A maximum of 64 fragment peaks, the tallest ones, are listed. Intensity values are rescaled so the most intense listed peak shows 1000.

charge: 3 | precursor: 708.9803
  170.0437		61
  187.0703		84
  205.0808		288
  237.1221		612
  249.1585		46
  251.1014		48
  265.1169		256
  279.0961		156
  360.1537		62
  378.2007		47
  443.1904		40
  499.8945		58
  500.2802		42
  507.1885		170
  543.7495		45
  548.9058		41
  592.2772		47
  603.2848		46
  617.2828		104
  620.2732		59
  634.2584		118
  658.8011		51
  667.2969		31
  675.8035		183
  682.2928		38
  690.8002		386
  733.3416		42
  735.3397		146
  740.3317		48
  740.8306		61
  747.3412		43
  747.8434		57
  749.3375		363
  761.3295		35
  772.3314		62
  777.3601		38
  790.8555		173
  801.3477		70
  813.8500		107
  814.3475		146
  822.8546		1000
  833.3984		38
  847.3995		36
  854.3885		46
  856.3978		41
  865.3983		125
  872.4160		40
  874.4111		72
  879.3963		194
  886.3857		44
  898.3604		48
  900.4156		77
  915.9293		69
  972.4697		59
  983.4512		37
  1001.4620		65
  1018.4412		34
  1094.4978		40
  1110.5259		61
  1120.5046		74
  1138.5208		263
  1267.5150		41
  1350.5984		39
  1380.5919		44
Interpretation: TYLNGDHVTHPDFM(ox)LYDA
Confidence: secure
Runners-up: none
Formula: C95H133N23O31S
Error: -3.2 ppm
Share of listed intensity explained: 66%
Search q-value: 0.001
Organism: Schistosoma japonicum
Peptide ends: one end was not made by the enzyme
Interpreted peaks: {"y2": 205.08, "b2": 265.12, "b3": 378.20, "b7": 801.35, "b8": 900.42, "b9": 1001.46, "b10": 1138.52, "b12": 1350.60, "b12^2": 675.80, "b13^2": 749.34, "b14^2": 822.85, "b15^2": 879.40, "b17^2": 1018.44, "y2-H2O": 187.07, "b9-H2O": 983.45, "b10-H2O": 1120.50, "b12-NH3^2": 667.30, "b13-H2O^2": 740.33, "b13-NH3^2": 740.83, "b14-H2O^2": 813.85, "b14-NH3^2": 814.35, "a2": 237.12, "a8": 872.42, "a10": 1110.53, "int. YD-CO": 251.10, "int. YD": 279.10, "int. PDF": 360.15, "int. PDFM(ox)": 507.19, "int. PDFM(ox)L": 620.27}

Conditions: The sample was prepared from Mus musculus. Sample details: material: neutrophils; treatment: fMLP; bait GST-Rac1-G15A; extract: GST-Rac1-G15A pull-down, high-pH reversed-phase fractions. Enzymatic digestion was performed using trypsin. Data were collected with HCD fragmentation on Orbitrap Fusion Lumos.